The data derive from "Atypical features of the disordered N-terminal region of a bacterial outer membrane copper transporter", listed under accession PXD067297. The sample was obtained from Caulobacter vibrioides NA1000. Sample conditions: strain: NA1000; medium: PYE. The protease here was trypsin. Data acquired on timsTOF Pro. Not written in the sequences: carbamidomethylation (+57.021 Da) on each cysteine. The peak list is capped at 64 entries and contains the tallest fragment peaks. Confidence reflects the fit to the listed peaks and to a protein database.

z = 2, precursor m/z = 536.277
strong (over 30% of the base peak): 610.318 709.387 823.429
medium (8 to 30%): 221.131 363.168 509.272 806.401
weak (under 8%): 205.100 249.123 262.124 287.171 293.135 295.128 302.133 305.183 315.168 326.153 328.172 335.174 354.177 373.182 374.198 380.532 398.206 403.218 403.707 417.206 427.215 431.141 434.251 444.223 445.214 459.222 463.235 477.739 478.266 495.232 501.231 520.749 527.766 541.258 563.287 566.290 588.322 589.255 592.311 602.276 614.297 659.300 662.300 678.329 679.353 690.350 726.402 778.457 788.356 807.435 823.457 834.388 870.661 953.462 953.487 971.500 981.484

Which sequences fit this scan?
1) TFNVTGFSAK, probability 0.99

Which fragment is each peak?
305.183 is y3, 509.272 is y5, 610.318 is y6, 709.387 is y7, 823.429 is y8, 249.123 is b2, 363.168 is b3, 563.287 is b5, 287.171 is y3-H2O, 592.311 is y6-H2O, 806.401 is y8-NH3, 403.218 is y8-H2O^2, 403.707 is y8-NH3^2, 953.462 is y9-NH3, 444.223 is b4-H2O, 445.214 is b4-NH3, 221.131 is a2, 335.174 is a3, 527.766 is precursor-NH3^2, 315.168 is internal NVT

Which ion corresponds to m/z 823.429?
The ion y8 accounts for m/z 823.429: the last 8 residues (NVTGFSAK), charge 1+.